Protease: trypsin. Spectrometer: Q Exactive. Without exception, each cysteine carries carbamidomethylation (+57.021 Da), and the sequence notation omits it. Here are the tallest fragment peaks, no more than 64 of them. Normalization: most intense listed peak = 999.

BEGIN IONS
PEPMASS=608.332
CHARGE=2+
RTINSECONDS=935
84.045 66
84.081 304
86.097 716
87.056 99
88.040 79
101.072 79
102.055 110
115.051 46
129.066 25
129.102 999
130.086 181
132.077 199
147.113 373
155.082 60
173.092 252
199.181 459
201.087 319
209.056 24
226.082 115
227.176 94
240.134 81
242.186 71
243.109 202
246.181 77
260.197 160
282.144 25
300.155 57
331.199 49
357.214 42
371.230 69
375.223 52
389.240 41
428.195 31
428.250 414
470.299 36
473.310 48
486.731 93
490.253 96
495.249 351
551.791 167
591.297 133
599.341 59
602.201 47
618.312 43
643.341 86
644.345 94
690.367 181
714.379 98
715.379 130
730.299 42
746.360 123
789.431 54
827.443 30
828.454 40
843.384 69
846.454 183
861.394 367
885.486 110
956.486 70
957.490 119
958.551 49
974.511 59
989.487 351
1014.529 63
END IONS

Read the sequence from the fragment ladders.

The neutral mass is 1214.649 Da for the 2+ precursor at m/z 608.332.

y series from the C-terminal end, starting value H2O + H+ (19.018):
y1 147.113: +128.095 = K
y2 260.197: +113.084 = L/I
y3 389.240: +129.043 = E
y5 618.312: +229.072 = a gap that fits D + N (order open)
y6 746.360: +128.048 = Q
y7 861.394: +115.034 = D
y8 989.487: +128.093 = K
Remainder from the last y ion to MH+: 226.17 = a mass that would fit L/I + L/I

Here is the b series, read from the N-terminus and starting from a proton (1.007):
b2 227.176: +226.169 = a mass that would fit L/I + L/I
b4 470.299: +243.123 = a gap that fits D + K, or R + S (order open)

That gives [226.169 Da]KDQ[229.072 Da]ELK; these steps do not settle the rest. Read L as L or I.

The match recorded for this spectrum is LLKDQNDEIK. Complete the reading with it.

LL accounts for the 226.169 gap (calc. 226.168).
ND accounts for the 229.072 gap (calc. 229.070).
The whole peptide comes to 1214.651 Da, against 1214.649 measured.

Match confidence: 99%
Peak identities: 84.045 = imm. E-H2O; 84.081 = imm. K-NH3; 86.097 = imm. L/I; 87.056 = imm. N; 88.040 = imm. D; 101.072 = imm. Q; 102.055 = imm. E; 129.102 = y1-H2O; 130.086 = y1-NH3; 147.113 = y1; 199.181 = a2; 227.176 = b2; 242.186 = y2-H2O; 243.109 = int QN; 260.197 = y2; 357.214 = int LKD; 371.230 = y3-H2O; 389.240 = y3; 470.299 = b4; 486.731 = y8-NH3++; 495.249 = y8++; 551.791 = y9++; 618.312 = y5; 746.360 = y6; 843.384 = y7-H2O; 861.394 = y7; 989.487 = y8